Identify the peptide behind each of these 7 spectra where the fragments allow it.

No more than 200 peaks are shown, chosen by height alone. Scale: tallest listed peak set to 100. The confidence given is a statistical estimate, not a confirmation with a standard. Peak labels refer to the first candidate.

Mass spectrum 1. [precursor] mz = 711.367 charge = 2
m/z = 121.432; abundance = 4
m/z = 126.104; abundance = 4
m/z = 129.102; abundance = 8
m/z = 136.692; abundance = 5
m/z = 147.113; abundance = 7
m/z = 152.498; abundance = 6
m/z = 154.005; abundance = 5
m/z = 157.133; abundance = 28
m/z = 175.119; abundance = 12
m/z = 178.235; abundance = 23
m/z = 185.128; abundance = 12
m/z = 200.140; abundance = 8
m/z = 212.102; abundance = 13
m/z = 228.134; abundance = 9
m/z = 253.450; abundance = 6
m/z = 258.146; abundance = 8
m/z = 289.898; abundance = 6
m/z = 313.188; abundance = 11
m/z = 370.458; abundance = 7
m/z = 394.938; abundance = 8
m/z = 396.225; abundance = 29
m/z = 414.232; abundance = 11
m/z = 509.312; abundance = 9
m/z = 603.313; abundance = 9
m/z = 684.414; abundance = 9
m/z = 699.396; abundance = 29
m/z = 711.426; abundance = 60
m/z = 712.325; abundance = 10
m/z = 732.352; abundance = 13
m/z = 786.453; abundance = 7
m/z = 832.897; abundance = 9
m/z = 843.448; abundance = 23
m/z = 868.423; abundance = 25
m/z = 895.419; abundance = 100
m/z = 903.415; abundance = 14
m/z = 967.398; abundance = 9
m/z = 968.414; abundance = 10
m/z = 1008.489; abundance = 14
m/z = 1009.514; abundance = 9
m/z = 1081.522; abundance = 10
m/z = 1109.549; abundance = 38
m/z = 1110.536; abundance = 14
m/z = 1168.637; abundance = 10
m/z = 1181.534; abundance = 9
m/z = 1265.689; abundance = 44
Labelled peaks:
129.102 y1-H2O
147.113 y1
157.133 a2
185.128 b2
200.140 internal VQ-CO
228.134 internal VQ
258.146 y2-NH3
313.188 b3
396.225 b4-H2O
414.232 b4
509.312 b5-H2O
603.313 y5
732.352 y6
895.419 y7
1008.489 y8
1109.549 y9
Proposed peptides: {"ALQTIYENN(+0.98)VQK": "45%", "ALQTIYEN(+0.98)NVQK": "40%", "ALQTIYENNVQ(+0.98)K": "10%"}
The doubt is over which residue is modified.

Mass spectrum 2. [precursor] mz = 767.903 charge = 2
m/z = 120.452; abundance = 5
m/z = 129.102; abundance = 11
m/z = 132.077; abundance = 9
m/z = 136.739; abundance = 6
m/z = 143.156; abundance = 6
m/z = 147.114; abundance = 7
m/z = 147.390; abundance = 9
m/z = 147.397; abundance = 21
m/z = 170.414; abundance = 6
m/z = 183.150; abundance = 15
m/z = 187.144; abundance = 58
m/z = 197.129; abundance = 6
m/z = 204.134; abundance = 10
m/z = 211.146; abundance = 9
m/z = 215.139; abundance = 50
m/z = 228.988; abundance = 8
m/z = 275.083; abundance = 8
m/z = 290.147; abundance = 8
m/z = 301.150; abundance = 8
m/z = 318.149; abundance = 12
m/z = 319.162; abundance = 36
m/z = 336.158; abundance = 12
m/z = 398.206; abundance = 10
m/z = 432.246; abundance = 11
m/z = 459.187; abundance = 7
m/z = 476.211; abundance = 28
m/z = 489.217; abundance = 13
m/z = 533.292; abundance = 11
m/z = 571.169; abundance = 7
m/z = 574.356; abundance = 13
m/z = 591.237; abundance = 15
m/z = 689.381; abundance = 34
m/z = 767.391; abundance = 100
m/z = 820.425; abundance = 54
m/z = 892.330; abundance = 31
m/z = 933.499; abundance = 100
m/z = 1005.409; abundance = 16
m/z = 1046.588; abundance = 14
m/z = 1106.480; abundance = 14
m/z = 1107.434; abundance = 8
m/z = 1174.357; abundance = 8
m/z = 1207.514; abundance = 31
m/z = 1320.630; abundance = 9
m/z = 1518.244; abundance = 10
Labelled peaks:
129.102 y1-H2O
147.114 y1
187.144 a2
197.129 b2-H2O
215.139 b2
275.083 internal NC(+57.02)
489.217 b4
574.356 y5
689.381 y6
820.425 y7
933.499 y8
1046.588 y9
Proposed peptides: {"LTNC(+57.02)ILMN(+0.98)NVTIK": "95%"}
Monoisotopic mass: 1533.7895 Da
Intensity explained: 43%
Backbone bonds with an ion: 7 of 12
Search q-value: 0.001

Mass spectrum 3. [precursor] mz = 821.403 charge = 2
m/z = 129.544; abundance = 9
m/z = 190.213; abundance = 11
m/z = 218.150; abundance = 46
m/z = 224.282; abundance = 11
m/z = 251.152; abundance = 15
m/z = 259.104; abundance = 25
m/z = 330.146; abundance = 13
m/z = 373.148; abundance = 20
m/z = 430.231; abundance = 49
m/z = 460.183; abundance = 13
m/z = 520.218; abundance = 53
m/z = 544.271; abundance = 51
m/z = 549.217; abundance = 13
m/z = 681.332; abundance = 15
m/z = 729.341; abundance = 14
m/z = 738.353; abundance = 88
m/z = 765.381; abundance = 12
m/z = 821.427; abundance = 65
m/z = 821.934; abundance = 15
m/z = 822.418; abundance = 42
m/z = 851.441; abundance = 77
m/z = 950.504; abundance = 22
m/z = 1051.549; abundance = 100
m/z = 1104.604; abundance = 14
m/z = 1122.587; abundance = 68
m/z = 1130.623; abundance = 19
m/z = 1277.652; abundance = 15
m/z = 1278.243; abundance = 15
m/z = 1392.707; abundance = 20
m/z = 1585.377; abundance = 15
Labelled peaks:
218.150 y2
259.104 b3
373.148 b4
430.231 y4
520.218 b5
544.271 y5
681.332 y6
738.353 y7
851.441 y8
950.504 y9
1051.549 y10
1122.587 y11
Proposed peptides: {"(+43.01)-ASGNFATVIGHNPDAK": "90%"}
Monoisotopic mass: 1640.7907 Da
Intensity explained: 65%
Backbone bonds with an ion: 11 of 15
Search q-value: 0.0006

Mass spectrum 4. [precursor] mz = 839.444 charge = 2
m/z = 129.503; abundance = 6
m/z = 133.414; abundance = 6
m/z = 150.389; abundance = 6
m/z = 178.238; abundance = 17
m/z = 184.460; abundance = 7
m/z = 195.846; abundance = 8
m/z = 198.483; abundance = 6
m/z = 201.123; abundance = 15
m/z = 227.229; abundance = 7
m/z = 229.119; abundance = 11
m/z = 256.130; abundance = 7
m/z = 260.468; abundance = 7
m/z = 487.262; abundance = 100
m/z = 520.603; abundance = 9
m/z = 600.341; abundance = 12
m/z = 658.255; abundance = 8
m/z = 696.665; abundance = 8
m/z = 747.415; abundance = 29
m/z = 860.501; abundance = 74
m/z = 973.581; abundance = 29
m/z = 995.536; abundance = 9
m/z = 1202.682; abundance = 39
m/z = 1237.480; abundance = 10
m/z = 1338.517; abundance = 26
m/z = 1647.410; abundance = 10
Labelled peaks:
201.123 internal VT
256.130 internal PGT
487.262 y5
600.341 y6
747.415 y7
860.501 y8
973.581 y9
1202.682 y11
Proposed peptides: {"SDSSVTQILFIPGTGR": "90%"}
Monoisotopic mass: 1676.8733 Da
Intensity explained: 65%
Backbone bonds with an ion: 6 of 15
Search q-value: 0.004

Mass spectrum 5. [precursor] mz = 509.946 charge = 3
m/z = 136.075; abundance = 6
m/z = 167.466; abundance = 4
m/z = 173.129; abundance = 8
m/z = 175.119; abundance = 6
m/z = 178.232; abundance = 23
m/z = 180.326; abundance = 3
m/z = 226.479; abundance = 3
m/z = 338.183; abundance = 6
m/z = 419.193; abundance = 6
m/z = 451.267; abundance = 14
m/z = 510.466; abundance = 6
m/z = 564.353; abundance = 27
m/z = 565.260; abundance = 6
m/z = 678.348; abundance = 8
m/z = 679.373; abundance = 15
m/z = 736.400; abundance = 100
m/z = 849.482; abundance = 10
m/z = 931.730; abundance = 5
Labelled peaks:
136.075 imm(Y)
175.119 y1
338.183 y2
419.193 b4-H2O
451.267 y3
564.353 y4
565.260 b5
678.348 b6
679.373 y5
736.400 y6
849.482 y7
Proposed peptides: {"YSSVQLLGDLLYR with an M+1 precursor": "99%"}
Monoisotopic mass: 1525.8140 Da
Intensity explained: 79%
Backbone bonds with an ion: 8 of 12
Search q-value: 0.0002

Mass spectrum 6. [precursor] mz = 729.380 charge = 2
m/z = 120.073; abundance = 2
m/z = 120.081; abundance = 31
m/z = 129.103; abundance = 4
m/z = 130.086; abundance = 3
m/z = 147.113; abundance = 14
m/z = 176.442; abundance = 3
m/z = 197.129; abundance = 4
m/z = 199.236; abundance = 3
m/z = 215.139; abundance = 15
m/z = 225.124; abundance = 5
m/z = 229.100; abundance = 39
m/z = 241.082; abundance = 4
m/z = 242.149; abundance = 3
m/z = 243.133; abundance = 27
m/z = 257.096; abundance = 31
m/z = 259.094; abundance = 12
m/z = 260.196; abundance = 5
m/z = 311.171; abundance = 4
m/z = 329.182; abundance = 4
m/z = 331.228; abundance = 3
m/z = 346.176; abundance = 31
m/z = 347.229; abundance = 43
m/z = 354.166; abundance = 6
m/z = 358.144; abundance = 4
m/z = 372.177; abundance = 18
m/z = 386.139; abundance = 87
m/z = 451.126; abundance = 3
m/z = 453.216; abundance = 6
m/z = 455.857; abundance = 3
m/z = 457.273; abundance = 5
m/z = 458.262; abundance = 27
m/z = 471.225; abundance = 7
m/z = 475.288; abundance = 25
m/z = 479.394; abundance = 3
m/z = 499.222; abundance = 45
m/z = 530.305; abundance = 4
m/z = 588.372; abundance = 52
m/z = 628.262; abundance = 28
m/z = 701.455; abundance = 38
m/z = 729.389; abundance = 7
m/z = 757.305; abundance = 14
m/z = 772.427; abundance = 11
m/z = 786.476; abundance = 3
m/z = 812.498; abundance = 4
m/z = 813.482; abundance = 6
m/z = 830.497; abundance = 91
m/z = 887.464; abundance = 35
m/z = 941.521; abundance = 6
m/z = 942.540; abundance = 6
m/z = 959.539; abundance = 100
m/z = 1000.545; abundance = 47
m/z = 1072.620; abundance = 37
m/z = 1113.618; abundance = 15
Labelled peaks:
129.103 y1-H2O
130.086 y1-NH3
147.113 y1
215.139 internal LE-CO
225.124 internal LE-H2O
229.100 a2
241.082 internal EE-H2O
242.149 internal LQ
243.133 internal LE
257.096 b2
259.094 internal EE
260.196 y2
311.171 internal LQS-H2O
329.182 internal LQS
347.229 y3
354.166 internal ELE-H2O
358.144 a3
372.177 internal ELE
386.139 b3
457.273 y4-H2O
458.262 y4-NH3
471.225 a4
475.288 y4
499.222 b4
588.372 y5
628.262 b5
701.455 y6
757.305 b6
830.497 y7
941.521 y8-H2O
959.539 y8
1072.620 y9
Proposed peptides: {"C(+39.99)LELEEILQSLK": "75%"}

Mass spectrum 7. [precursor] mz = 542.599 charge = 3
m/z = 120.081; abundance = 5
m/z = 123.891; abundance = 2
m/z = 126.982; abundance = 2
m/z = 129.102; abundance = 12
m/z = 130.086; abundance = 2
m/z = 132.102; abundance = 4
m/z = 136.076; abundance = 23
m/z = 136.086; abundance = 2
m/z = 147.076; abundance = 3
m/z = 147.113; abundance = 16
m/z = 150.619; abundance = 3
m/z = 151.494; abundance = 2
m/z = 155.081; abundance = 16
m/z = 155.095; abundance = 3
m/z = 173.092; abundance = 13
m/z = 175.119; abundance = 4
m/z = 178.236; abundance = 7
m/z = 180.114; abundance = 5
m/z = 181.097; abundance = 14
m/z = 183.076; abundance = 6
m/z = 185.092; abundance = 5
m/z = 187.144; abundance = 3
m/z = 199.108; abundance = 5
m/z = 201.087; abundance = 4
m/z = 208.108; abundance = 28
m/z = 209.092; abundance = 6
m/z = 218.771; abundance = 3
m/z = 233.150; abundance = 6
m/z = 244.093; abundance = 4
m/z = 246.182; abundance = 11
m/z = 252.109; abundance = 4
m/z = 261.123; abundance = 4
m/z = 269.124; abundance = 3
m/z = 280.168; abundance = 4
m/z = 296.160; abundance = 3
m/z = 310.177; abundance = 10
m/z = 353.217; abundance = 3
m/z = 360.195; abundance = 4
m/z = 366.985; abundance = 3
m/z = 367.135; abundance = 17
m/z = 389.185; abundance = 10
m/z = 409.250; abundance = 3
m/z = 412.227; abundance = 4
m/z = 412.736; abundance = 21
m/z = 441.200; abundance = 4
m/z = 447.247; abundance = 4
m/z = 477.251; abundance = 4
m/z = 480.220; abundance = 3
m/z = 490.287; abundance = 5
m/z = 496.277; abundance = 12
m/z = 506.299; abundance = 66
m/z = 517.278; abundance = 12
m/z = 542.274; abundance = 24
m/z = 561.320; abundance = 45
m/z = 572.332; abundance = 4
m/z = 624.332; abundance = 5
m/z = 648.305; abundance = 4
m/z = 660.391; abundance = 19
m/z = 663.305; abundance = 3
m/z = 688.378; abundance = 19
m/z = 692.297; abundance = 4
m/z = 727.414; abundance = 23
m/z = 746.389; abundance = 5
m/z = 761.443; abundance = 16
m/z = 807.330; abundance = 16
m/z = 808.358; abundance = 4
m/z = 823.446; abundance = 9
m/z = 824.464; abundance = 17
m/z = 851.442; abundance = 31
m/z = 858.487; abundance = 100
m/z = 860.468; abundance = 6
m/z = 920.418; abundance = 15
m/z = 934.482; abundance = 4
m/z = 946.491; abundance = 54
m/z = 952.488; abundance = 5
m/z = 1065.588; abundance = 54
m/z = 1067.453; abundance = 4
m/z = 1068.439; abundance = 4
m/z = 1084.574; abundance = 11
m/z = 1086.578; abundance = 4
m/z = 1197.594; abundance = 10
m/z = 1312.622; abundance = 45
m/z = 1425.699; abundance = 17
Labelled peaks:
129.102 y1-H2O
130.086 y1-NH3
136.076 imm(Y)
147.113 y1
173.092 a2
183.076 b2-H2O
201.087 b2
246.182 y2
296.160 b3-H2O
360.195 internal PYV
367.135 internal N(+0.98)NH
389.185 b7^2
409.250 y3
441.200 internal PDLD
480.220 internal LN(+0.98)NH
506.299 y4
648.305 y11-NH3^2
946.491 y8
1197.594 y10
1312.622 y11
1425.699 y12
Proposed peptides: {"EALN(+0.98)NHPDLDPYVK": "85%", "EALNN(+0.98)HPDLDPYVK": "10%"}
The doubt is over which residue is modified.
Monoisotopic mass: 1624.7733 Da
Intensity explained: 33%
Backbone bonds with an ion: 9 of 13
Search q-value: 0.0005

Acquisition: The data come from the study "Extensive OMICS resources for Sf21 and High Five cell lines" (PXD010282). Species in the dataset: Spodoptera frugiperda and Trichoplusia ni. Enzymatic digestion was performed using trypsin. Where isotope peaks gave a fragment's charge, it was converted to its singly charged m/z.